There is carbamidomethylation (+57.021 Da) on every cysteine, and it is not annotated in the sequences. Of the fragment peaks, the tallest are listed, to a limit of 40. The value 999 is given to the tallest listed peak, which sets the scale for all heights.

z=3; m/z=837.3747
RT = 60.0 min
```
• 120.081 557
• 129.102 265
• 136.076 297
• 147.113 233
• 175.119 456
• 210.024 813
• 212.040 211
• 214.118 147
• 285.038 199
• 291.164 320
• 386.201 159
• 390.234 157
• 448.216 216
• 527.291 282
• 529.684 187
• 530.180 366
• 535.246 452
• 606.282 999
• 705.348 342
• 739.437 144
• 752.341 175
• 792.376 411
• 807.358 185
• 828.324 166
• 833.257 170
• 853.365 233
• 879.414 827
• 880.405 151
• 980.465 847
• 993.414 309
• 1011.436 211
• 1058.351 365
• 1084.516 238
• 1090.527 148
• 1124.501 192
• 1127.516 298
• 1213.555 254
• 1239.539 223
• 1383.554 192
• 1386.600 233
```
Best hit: VAHEGTEEGTIDGSFTSSVASTGDR, very likely
Intensity explained: 55%; Bonds covered: 13 of 24; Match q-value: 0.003
Interpreted peaks:
ion	m/z
y1	175.119
y4	448.216
y5	535.246
y6	606.282
y7	705.348
y8	792.376
y9	879.414
y10	980.465
y11	1127.516
y14	1386.600
b8	853.365
b10	1011.436
b11	1124.501
b12	1239.539
b10-H2O	993.414
b16-H2O 2+	807.358
imm F	120.081

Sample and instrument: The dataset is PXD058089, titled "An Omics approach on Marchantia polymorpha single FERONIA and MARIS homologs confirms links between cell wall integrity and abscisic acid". Sample organism: Marchantia polymorpha. The study compares Marchantia polymorpha knock-down mutants of the FERONIA homolog (Mpfer-1) and the MARIS homolog (Mpmri-1) with wild-type Tak-1 and Tak-2 by transcriptomics and proteomics. It asks how these cell wall integrity components regulate defense and abscisic acid responses. Sample details: run type: fraction series; material: thallus with rhizoids; pooled conditions: Tak-1, Tak-2, Mpfer-1, Mpmri-1; extract: strong cation exchange fractionation; fraction: SCX fraction 5. The protease used was trypsin. Setup: Q Exactive Plus, HCD.